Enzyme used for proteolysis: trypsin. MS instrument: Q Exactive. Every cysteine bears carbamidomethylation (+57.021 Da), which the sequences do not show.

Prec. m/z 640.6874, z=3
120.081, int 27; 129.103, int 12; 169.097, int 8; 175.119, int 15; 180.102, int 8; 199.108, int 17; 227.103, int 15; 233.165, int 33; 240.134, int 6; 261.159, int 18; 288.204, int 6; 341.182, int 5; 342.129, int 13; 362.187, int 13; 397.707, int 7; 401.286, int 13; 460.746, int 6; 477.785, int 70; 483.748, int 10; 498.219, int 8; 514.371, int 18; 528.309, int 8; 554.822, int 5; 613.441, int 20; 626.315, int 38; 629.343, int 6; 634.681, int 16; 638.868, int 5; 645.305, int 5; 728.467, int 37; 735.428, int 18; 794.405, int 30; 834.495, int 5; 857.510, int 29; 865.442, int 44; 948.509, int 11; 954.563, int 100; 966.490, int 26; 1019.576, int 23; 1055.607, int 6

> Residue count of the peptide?
Residues: 18.

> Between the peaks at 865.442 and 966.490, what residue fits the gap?
The gap is 101.048, which matches threonine (T), residue mass 101.048.

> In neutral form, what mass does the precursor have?
With 1.00728 as the proton mass, (m/z − 1.00728) × 3 = 1919.040 Da.

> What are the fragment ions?
175.119 → y1
288.204 → y2
401.286 → y3
514.371 → y4
613.441 → y5
728.467 → y6
857.510 → y7
954.563 → y8
477.785 → y8++
1055.607 → y9
528.309 → y9++
626.315 → b6
362.187 → b7++
794.405 → b8
397.707 → b8++
865.442 → b9
966.490 → b10
483.748 → b10++
554.822 → y10-H2O++
638.868 → y12-H2O++
169.097 → b3-H2O++
645.305 → b13-H2O++
634.681 → precursor-H2O+++
199.108 → TP internal
227.103 → PE internal
240.134 → AAP internal
341.182 → PAAT internal
342.129 → PED internal
498.219 → PEEAA internal

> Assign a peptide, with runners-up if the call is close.
1. KPEEAAPAATPEDVLLLR (0.99)

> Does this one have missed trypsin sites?
No.

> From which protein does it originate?
Large-conductance mechanosensitive channel (mscL, Q2SWU6, Burkholderia thailandensis), residues 117 to 134.